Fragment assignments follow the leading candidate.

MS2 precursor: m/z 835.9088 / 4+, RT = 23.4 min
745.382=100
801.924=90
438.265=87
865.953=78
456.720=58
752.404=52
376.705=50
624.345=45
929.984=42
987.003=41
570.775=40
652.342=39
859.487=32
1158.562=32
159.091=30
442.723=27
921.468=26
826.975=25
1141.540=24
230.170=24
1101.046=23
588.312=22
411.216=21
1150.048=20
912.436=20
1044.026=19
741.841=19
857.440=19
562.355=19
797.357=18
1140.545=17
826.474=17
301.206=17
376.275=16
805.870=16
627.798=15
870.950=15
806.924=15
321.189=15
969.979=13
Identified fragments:
y1 +K[TMT6plex]: 376.275
y2 +W: 562.355
y5 +PAE: 859.487
y7(2+) +C[Carbamidomethyl]R: 588.312
y8(2+) +Q: 652.342
y9(2+) +W: 745.382
y10(2+) +L: 801.924
y11(2+) +Q: 865.953
y12(2+) +Q: 929.984
y13(2+) +N: 987.003
y14(2+) +N: 1044.026
y15(2+) +N: 1101.046
y16(2+) +D: 1158.562
b1 +[TMT6plex]-A: 301.206
b2 +H: 438.265
b3 +W: 624.345
b4 +Q: 752.404
b4(2+): 376.705
b5 +C[Carbamidomethyl]: 912.436
b5(2+): 456.720
b7 +LD: 1140.545
b7(2+): 570.775
b8(2+) +N: 627.798
b10(2+) +NN: 741.841
b11(2+) +Q: 805.870
y11-NH3(2+): 857.440
y12-NH3(2+): 921.468
y16-NH3(2+): 1150.048
b11-NH3(2+): 797.357
Imm-W: 159.091
intact tag: 230.170
b7 isotope: 1141.540
Sequences that fit:
1. [TMT6plex]-AHWQC[Carbamidomethyl]LDNNNQQLWQC[Carbamidomethyl]RPAEWK[TMT6plex] (0.99)
Modifications: a TMT 6/10/11-plex tag on the N-terminus, carbamidomethylation on C5, carbamidomethylation on C16 and a TMT 6/10/11-plex tag on K22
Elemental formula: C141[13C]8H220N42[15N]2O40S2
Theoretical neutral mass: 3339.6184 Da
Mass error: -3.7 ppm
Bond coverage: 18 of 21
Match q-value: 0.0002
Protein: NADH-ubiquinone oxidoreductase (CTHT_0010950, G0S0R3)
Taxon: Chaetomium thermophilum
Neutral mass: 3339.606 Da
Residues the ladder does not order: C16-R17, P18-E20

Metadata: organism=Thermochaetoides thermophila. Mycelium ground in liquid nitrogen, phenol extraction, trypsin digestion, TMT-10plex labelling, high-pH reversed-phase fractionation; HILIC glycopeptide enrichment with PNGase F deglycosylation; nanoLC-MS/MS data-dependent acquisition on Orbitrap. Sample details: strain: CGMCC 3.17990; material: mycelium; medium: CCM medium; time: 3 days growth; temperature: 30, 50 and 55 °C mixed in one TMT set; fraction: 15. The protein sample was treated with trypsin for digestion. Mass spectrometer: Q Exactive Plus. Fragmentation method: HCD.